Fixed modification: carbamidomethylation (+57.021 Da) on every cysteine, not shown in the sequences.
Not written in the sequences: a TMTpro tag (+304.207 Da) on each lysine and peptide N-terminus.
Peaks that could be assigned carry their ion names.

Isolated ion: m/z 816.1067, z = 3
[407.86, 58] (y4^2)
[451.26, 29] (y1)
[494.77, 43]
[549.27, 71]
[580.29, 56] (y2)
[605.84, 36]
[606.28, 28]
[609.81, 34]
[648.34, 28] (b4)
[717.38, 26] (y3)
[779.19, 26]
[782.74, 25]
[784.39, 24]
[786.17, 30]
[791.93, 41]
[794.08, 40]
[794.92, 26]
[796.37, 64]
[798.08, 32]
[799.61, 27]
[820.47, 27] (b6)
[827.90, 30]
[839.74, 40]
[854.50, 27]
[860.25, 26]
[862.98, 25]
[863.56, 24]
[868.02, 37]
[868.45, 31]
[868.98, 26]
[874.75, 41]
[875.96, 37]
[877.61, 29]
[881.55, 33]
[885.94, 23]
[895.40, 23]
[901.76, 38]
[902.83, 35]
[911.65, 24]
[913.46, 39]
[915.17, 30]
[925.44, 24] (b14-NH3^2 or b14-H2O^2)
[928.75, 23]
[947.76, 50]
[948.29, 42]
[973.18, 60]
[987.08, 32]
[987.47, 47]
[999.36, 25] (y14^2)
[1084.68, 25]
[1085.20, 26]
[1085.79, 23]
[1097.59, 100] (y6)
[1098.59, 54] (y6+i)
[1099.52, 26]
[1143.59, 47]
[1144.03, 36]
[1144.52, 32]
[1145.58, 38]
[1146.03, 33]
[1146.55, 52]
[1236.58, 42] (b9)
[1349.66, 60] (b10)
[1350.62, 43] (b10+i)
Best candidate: SGAQATWTELPWPHEK
Assignment confidence: 0.99
Error: +1.8 ppm; Share of listed intensity explained: 25%; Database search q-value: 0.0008; Neutral mass: 2445.298 Da

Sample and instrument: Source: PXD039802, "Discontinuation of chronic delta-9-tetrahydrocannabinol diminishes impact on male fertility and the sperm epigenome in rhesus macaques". Sample from Macaca mulatta. The sample: run type: fraction series; material: seminal fluid; mixed conditions: pre-THC, moderate THC, heavy THC and post-discontinuation samples plus pooled reference. Proteins were cut into peptides with trypsin. Run on Orbitrap Fusion. Fragment masses are of low resolution, good to about 0.5 m/z.